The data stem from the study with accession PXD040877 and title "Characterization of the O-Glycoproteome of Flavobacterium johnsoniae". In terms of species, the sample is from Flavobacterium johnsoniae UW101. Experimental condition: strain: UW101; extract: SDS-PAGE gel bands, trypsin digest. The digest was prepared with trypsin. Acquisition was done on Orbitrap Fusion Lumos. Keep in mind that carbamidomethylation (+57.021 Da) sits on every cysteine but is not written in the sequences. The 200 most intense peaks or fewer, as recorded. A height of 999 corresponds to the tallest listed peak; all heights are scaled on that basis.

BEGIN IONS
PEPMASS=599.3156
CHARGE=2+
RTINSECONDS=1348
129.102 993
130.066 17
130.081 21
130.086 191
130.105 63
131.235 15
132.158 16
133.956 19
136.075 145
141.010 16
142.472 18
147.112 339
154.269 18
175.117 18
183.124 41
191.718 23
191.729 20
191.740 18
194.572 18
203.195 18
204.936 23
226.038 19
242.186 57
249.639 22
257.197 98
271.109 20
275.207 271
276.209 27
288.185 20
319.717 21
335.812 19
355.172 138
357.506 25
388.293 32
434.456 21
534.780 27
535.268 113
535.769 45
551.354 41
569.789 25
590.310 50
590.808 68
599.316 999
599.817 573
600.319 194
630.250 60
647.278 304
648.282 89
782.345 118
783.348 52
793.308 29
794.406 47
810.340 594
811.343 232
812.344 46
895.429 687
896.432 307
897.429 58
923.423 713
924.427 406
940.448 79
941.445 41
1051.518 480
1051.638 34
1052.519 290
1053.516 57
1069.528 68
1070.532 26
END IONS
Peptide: (+26)-RGDYEYIKK
Confidence: 75%
Other possibilities: anything else, 25%
Neutral mass: 1196.617 Da
Assignments: {"147.112": "y1", "275.207": "y2", "388.293": "y3", "551.354": "y4", "183.124": "b1", "355.172": "b3", "647.278": "b5", "810.340": "b6", "923.423": "b7", "1051.518": "b8", "129.102": "y1-H2O", "130.086": "y1-NH3", "257.197": "y2-H2O", "630.250": "b5-NH3", "793.308": "b6-NH3", "782.345": "a6", "895.429": "a7", "590.310": "prec-H2O++", "590.808": "prec-NH3++", "599.316": "prec++", "242.186": "int(IK)", "136.075": "immonium Y", "276.209": "y2 isotope", "599.817": "prec++ isotope", "600.319": "prec++ 2nd isotope", "648.282": "b5 isotope", "783.348": "a6 isotope", "811.343": "b6 isotope", "812.344": "b6 2nd isotope", "896.432": "a7 isotope", "897.429": "a7 2nd isotope", "924.427": "b7 isotope", "1052.519": "b8 isotope", "1053.516": "b8 2nd isotope"}